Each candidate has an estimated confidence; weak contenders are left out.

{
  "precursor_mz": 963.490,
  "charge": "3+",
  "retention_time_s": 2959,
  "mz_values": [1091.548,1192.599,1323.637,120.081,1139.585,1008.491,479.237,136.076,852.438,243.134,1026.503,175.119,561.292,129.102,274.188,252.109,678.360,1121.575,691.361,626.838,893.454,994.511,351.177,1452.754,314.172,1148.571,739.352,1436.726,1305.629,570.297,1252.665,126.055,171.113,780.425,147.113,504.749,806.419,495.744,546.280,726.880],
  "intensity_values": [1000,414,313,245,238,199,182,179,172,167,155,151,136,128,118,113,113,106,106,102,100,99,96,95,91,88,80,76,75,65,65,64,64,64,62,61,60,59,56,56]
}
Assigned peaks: 175.12 -> y1; 274.19 -> y2; 678.36 -> y6; 806.42 -> y7; 893.45 -> y8; 1091.55 -> y10; 546.28 -> y10 2+; 1192.60 -> y11; 1323.64 -> y12; 1436.73 -> y13; 252.11 -> b2; 351.18 -> b3; 479.24 -> b4; 739.35 -> b6; 852.44 -> b7; 1026.50 -> b9; 1139.59 -> b10; 570.30 -> b10 2+; 1252.67 -> b11; 626.84 -> b11 2+; 691.36 -> b12 2+; 1452.75 -> b13; 726.88 -> b13 2+; 1305.63 -> y12-H2O; 1148.57 -> y21-NH3 2+; 1008.49 -> b9-H2O; 504.75 -> b9-H2O 2+; 1121.58 -> b10-H2O; 561.29 -> b10-H2O 2+; 243.13 -> internal-LE; 314.17 -> internal-LEA; 120.08 -> imm. F; 136.08 -> imm. Y
Sequence: NHVQPYISSILEALMTPTSQGFAEVR (almost certain)
Mods: none | Formula: C128H202N34O40S | Calculated monoisotopic mass: 2887.4538 Da | Explained intensity: 91% | Bonds covered: 18 of 25 | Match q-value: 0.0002 | Observed mass: 2887.448 Da

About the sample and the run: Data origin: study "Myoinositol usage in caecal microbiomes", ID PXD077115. Species: Gallus gallus. Sample conditions: material: enrichment culture cell pellet from caecal digesta; treatment: 13C-labelled myo-inositol, 1 mM; dose: 1 mM; time: 8 hour incubation; medium: anaerobic minimal medium, 39 °C. enzyme=trypsin. For these measurements the instrument was Q Exactive HF and fragmentation was done by HCD.